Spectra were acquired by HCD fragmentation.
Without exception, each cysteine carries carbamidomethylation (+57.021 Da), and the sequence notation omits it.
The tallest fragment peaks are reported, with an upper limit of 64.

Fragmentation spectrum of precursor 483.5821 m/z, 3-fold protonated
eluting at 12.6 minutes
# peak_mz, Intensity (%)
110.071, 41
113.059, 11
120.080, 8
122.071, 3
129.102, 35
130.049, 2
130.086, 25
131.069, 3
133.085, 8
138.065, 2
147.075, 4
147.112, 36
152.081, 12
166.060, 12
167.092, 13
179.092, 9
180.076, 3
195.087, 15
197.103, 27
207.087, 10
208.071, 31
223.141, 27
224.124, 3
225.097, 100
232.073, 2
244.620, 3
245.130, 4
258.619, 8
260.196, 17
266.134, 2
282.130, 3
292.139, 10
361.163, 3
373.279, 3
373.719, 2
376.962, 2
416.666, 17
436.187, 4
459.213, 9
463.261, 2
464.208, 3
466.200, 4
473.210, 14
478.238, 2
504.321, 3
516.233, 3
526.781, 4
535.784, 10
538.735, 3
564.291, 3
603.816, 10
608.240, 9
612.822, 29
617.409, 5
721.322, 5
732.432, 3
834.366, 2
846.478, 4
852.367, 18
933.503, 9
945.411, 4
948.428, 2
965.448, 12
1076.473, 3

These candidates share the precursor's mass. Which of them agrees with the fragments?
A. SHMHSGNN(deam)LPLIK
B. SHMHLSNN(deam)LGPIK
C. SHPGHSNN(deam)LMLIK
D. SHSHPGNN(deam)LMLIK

C, namely SHPGHSNN(deam)LMLIK.

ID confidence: probable
Competing matches: SHPGHSN(deam)NLMLIK - unlikely
Peak annotations, assuming the first: 110.071 immonium H | 129.102 y(1)-18 | 130.086 y(1)-17 | 147.112 y(1) | 167.092 internal GH-28 | 195.087 internal GH | 197.103 a(2) | 207.087 b(2)-18 | 225.097 b(2) | 245.130 internal LM | 258.619 b(5)^2 | 260.196 y(2) | 292.139 internal HPG | 361.163 b(4)-18 | 373.279 y(3) | 416.666 b(8)^2 | 464.208 b(9)-18^2 | 473.210 b(9)^2 | 504.321 y(4) | 516.233 b(5) | 526.781 y(9)-18^2 | 535.784 y(9)^2 | 538.735 b(10)^2 | 564.291 y(10)^2 | 603.816 y(11)-18^2 | 608.240 internal PGHSNN(deam) | 612.822 y(11)^2 | 617.409 y(5) | 732.432 y(6) | 846.478 y(7) | 933.503 y(8) | 945.411 b(9) | 1076.473 b(10)